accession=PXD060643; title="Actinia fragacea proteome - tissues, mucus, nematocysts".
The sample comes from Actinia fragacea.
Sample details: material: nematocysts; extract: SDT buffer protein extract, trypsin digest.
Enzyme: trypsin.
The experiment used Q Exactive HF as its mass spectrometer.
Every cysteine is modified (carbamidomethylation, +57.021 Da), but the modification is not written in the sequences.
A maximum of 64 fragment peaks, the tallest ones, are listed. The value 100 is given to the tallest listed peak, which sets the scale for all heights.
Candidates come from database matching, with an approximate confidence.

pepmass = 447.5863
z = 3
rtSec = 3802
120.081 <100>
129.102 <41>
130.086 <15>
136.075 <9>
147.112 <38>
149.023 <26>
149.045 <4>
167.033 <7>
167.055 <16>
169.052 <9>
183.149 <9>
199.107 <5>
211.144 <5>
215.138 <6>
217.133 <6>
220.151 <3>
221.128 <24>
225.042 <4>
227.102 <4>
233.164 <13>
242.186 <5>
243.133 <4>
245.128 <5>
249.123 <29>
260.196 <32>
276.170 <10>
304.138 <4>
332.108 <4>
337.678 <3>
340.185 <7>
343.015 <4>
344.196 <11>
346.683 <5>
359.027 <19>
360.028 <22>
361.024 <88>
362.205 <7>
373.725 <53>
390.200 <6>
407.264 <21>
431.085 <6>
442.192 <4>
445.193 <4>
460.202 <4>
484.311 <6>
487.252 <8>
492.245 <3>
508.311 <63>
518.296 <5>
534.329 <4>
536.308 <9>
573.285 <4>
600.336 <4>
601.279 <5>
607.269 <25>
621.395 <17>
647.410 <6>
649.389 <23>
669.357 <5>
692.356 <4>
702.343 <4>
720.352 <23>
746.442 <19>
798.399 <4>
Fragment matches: 147.112 y1; 260.196 y2; 407.264 y3; 508.311 y4; 621.395 y5; 276.170 b2; 492.245 b4; 607.269 b5; 304.138 b5 2+; 720.352 b6; 129.102 y1-H2O; 130.086 y1-NH3; 242.186 y2-H2O; 702.343 b6-H2O; 692.356 a6; 332.108 int. ESD; 344.196 int. ITF-H2O; 362.205 int. ITF; 445.193 int. ESDL; 460.202 int. KESD; 120.081 F immonium
Best match: FKESDLITFLK
Posterior probability: 0.99
Other contenders: nothing close
Modifications: none
Chemical formula: C64H101N13O18
Precursor mass error: -1.3 ppm
Bond coverage: 8 of 10
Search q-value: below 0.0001
From protein: Uncharacterized protein LOC116307851 (LOC116307851, A0A6P8J899)
Residues: 1148-1158
Precursor neutral mass: 1339.737 Da
Order not shown by the fragments: F1-K2, E3-S4